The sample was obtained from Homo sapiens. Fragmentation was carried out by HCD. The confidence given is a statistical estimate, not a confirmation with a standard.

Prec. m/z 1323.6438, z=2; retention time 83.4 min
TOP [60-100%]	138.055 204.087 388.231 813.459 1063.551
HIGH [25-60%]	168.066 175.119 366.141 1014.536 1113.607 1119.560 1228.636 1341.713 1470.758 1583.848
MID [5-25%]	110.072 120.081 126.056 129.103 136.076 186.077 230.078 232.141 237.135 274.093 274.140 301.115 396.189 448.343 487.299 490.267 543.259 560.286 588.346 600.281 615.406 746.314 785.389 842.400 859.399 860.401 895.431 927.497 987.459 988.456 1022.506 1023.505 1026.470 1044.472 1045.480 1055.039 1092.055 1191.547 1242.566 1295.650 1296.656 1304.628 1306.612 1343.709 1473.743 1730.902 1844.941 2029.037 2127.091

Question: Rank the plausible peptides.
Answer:
1) NDAYGPPSNFLEIDVSNPQTVGVGR (99%)

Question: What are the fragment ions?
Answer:
120.081,F immonium
136.076,Y immonium
175.119,y1
230.078,b2
232.141,y2
301.115,b3
388.231,y4
396.189,internal PPSN
487.299,y5
543.259,internal PPSNF
588.346,y6
813.459,y8
927.497,y9
1014.536,y10
1055.039,y20-NH3^2
1063.551,y20^2
1092.055,y21^2
1113.607,y11
1228.636,y12
1341.713,y13
1470.758,y14
1583.848,y15
1730.902,y16
1844.941,y17
2029.037,y19

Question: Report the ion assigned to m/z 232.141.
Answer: m/z 232.141 represents y2, namely the last 2 residues (GR), charge 1+.

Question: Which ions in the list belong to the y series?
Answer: y1, y2, y4, y5, y6, y8, y9, y10, y11, y12, y13, y14, y15, y16, y17, y19, y20 and y21.

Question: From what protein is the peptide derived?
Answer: Sorting nexin-3 (SNX3, O60493), residues 19 to 43.